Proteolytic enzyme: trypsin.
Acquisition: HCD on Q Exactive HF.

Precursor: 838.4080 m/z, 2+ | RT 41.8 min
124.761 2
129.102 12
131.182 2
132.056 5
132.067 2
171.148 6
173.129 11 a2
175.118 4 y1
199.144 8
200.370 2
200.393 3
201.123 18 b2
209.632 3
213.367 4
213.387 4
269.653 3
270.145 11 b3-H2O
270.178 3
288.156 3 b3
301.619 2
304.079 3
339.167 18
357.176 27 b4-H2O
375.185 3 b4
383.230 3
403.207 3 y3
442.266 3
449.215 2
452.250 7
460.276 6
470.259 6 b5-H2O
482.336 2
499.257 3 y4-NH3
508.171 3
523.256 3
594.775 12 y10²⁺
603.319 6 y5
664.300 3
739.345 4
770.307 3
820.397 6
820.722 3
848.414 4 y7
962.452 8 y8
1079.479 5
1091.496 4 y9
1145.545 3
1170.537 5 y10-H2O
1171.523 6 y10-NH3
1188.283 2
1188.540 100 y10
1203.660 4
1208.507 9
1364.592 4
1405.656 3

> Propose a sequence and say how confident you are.
SLSSIPENNMSLNNR (0.99)

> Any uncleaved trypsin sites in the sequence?
None.

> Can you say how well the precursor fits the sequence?
The calculated m/z equals 838.4070; accordingly, the error equals +1.1 ppm.